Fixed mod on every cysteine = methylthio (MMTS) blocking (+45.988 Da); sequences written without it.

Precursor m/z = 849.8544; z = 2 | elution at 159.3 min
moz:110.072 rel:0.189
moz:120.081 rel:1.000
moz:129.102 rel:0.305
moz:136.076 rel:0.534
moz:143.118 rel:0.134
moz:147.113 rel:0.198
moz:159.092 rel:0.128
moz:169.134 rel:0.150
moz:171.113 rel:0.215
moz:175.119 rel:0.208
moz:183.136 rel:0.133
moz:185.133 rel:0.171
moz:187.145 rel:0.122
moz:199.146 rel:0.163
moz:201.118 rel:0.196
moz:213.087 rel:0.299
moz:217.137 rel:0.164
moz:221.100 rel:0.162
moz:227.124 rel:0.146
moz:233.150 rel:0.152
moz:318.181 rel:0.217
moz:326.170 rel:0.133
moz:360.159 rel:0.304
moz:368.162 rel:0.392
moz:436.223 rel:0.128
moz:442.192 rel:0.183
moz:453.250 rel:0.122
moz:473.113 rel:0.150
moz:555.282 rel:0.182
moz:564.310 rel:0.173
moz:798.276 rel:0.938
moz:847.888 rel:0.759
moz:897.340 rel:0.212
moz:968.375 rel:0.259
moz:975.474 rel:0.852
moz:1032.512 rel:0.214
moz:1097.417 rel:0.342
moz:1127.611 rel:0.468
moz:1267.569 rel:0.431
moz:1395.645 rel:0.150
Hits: {"LMDLEEAVPLDCCR": 0.99}
Modifications: only the fixed ones
Theoretical neutral mass: 1697.6955 Da
Mass error: -0.8 ppm
Protein: Ubiquitin carboxyl-terminal hydrolase 47 (USP47, E1C1R4)
Organism: Gallus gallus
Fragment ions:
moz:110.072 rel:0.189 annotation:unassigned
moz:120.081 rel:1.000 annotation:unassigned
moz:129.102 rel:0.305 annotation:unassigned
moz:136.076 rel:0.534 annotation:unassigned
moz:143.118 rel:0.134 annotation:unassigned
moz:147.113 rel:0.198 annotation:unassigned
moz:159.092 rel:0.128 annotation:unassigned
moz:169.134 rel:0.150 annotation:unassigned
moz:171.113 rel:0.215 annotation:unassigned
moz:175.119 rel:0.208 annotation:y1
moz:183.136 rel:0.133 annotation:unassigned
moz:185.133 rel:0.171 annotation:unassigned
moz:187.145 rel:0.122 annotation:unassigned
moz:199.146 rel:0.163 annotation:unassigned
moz:201.118 rel:0.196 annotation:unassigned
moz:213.087 rel:0.299 annotation:unassigned
moz:217.137 rel:0.164 annotation:a2
moz:221.100 rel:0.162 annotation:unassigned
moz:227.124 rel:0.146 annotation:b2-H2O
moz:233.150 rel:0.152 annotation:unassigned
moz:318.181 rel:0.217 annotation:unassigned
moz:326.170 rel:0.133 annotation:int. PLD
moz:360.159 rel:0.304 annotation:b3
moz:368.162 rel:0.392 annotation:unassigned
moz:436.223 rel:0.128 annotation:unassigned
moz:442.192 rel:0.183 annotation:unassigned
moz:453.250 rel:0.122 annotation:unassigned
moz:473.113 rel:0.150 annotation:y3
moz:555.282 rel:0.182 annotation:unassigned
moz:564.310 rel:0.173 annotation:unassigned
moz:798.276 rel:0.938 annotation:y6
moz:847.888 rel:0.759 annotation:unassigned
moz:897.340 rel:0.212 annotation:y7
moz:968.375 rel:0.259 annotation:y8
moz:975.474 rel:0.852 annotation:unassigned
moz:1032.512 rel:0.214 annotation:unassigned
moz:1097.417 rel:0.342 annotation:y9
moz:1127.611 rel:0.468 annotation:unassigned
moz:1267.569 rel:0.431 annotation:unassigned
moz:1395.645 rel:0.150 annotation:unassigned

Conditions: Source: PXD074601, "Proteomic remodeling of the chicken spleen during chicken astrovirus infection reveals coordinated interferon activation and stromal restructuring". Taxon: Gallus gallus. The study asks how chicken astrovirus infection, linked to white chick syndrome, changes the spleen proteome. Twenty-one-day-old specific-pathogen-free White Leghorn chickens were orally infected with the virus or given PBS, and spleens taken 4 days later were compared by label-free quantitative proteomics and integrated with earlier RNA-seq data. Sample details: strain: specific-pathogen-free White Leghorn; material: spleen; time: 4 days post-infection. Digestion enzyme: trypsin. Instrument: Q Exactive.